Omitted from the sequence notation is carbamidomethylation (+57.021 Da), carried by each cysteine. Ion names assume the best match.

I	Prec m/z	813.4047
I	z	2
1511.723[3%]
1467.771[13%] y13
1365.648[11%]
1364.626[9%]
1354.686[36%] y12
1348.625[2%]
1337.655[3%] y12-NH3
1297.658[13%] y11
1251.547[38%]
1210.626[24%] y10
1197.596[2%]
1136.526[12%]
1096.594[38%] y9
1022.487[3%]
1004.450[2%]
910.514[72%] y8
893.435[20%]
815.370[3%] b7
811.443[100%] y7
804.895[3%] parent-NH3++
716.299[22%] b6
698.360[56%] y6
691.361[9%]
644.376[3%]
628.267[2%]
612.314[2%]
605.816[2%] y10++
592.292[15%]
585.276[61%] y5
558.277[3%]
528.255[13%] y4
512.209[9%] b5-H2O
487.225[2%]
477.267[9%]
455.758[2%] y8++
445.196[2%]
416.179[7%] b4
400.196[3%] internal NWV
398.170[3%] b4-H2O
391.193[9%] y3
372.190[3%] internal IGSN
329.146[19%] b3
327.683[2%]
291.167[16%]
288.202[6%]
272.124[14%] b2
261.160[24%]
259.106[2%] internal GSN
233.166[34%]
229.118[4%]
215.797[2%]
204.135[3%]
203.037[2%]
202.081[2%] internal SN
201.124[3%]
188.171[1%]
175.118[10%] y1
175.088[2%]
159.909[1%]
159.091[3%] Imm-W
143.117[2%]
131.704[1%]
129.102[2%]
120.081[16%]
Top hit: [Carbamyl]-DIGSNWVILGHSER
Reliability: fairly high, 90%
Could also be: none
Modified residues: carbamylation on the N-terminus; Bond coverage: 12 of 13; Measured neutral mass: 1624.795 Da; Stretches of unproven order: S12-E13

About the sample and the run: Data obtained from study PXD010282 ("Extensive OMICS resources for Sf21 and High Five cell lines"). Species listed for the study: Spodoptera frugiperda and Trichoplusia ni. Proteolysis: trypsin. Where isotope peaks gave a fragment's charge, it was converted to its singly charged m/z.